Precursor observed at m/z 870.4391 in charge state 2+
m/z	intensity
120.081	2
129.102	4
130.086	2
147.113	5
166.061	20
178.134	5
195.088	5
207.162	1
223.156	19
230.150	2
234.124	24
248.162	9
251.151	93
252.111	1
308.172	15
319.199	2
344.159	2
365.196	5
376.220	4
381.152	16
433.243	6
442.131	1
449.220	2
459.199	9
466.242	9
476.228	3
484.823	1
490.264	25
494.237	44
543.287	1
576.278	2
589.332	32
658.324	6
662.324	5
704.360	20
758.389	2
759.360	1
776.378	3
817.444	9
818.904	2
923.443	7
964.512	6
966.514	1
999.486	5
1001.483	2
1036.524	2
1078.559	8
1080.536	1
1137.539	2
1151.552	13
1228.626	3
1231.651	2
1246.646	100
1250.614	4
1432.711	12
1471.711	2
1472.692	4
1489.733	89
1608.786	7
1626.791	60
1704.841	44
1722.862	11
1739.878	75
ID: LHGGEPANFLDVGGGATK
Match confidence: 99%
Mods: none; Calculated monoisotopic mass: 1738.8638 Da; Precursor mass error: -0.1 ppm; Explained intensity: 84%; Bonds covered: 16 of 17; From protein: Succinate--CoA ligase [ADP-forming] subunit beta (sucC, A0A144D5Q5); Organism: Enterobacter cloacae; Observed mass: 1738.864 Da; Stretches of unproven order: P6-A7
Fragment ions:
m/z 147.113: y1
m/z 248.162: y2
m/z 319.199: y3
m/z 376.220: y4
m/z 433.243: y5
m/z 490.264: y6
m/z 589.332: y7
m/z 704.360: y8
m/z 817.444: y9
m/z 964.512: y10
m/z 1078.559: y11
m/z 1246.646: y13
m/z 1432.711: y15
m/z 1489.733: y16
m/z 1626.791: y17
m/z 251.151: b2
m/z 308.172: b3
m/z 365.196: b4
m/z 494.237: b5
m/z 662.324: b7
m/z 776.378: b8
m/z 923.443: b9
m/z 1036.524: b10
m/z 1151.552: b11
m/z 576.278: b11++
m/z 1250.614: b12
m/z 129.102: y1-H2O
m/z 130.086: y1-NH3
m/z 230.150: y2-H2O
m/z 1228.626: y13-H2O
m/z 1471.711: y16-H2O
m/z 1608.786: y17-H2O
m/z 476.228: b5-H2O
m/z 223.156: a2
m/z 466.242: a5
m/z 1739.878: prec
m/z 195.088: int HG
m/z 252.111: int HGG
m/z 381.152: int HGGE
m/z 658.324: int PANFLD
m/z 120.081: immonium F

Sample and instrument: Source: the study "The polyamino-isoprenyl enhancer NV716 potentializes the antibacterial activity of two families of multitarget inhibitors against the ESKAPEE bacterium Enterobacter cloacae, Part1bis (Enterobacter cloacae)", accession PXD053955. Sample organism: Enterobacter cloacae. The sample: strain: ATCC 23355; material: cell lysate; extract: streptavidin enrichment of click-labelled proteins. Cleaved with trypsin. Run on Q Exactive Plus. The peak lists were processed by MaxQuant, which moves fragments of known charge to their 1+ m/z.